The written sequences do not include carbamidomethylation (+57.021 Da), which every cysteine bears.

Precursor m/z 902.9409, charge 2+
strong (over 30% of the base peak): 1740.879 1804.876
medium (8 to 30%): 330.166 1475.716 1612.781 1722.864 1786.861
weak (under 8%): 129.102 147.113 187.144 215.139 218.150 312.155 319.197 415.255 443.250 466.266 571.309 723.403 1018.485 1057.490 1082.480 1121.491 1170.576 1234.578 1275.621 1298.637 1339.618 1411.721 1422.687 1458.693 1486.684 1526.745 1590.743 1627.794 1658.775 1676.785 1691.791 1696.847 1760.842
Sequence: ITDLQLNM(+15.99)DKEFTAK, carrying a sodium ion in place of a proton (+21.982 Da) at an undetermined site
Match confidence: 90%
Protein's organism: Candidatus Nitrosocaldus | Measured neutral mass: 1803.867 Da
Identified fragments: 129.102 (y1-H2O), 147.113 (y1), 187.144 (a2), 215.139 (b2), 218.150 (y2), 312.155 (b3-H2O), 319.197 (y3), 330.166 (b3), 415.255 (a4), 443.250 (b4), 466.266 (y4), 571.309 (b5), 723.403 (y6), 1018.485 (b9-CH4SO), 1057.490 (y9-CH4SO), 1082.480 (b9), 1121.491 (y9), 1170.576 (y10-CH4SO), 1234.578 (y10), 1275.621 (b11-CH4SO), 1298.637 (y11-CH4SO), 1339.618 (b11), 1411.721 (y12-CH4SO), 1422.687 (b12-CH4SO), 1458.693 (y12-NH3), 1475.716 (y12), 1486.684 (b12), 1526.745 (y13-CH4SO), 1590.743 (y13), 1627.794 (y14-CH4SO), 1658.775 (b14), 1691.791 (y14), 1804.876 (p)

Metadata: Derived from Candidatus Nitrosocaldus cavascurensis. Conditions of this sample: material: cell membrane fraction; medium: freshwater medium with 1 mM ammonium chloride and 1 mM pyruvate; setting: bioreactor batch culture at 68 °C, pH 7.0; extract: n-dodecyl-beta-D-maltoside solubilized membrane proteins, blue-native PAGE gel bands. Proteolysis was carried out with trypsin. The experiment used Q Exactive HF as its mass spectrometer. Processing: isotope clusters collapsed and converted to charge 1; other peaks left as measured.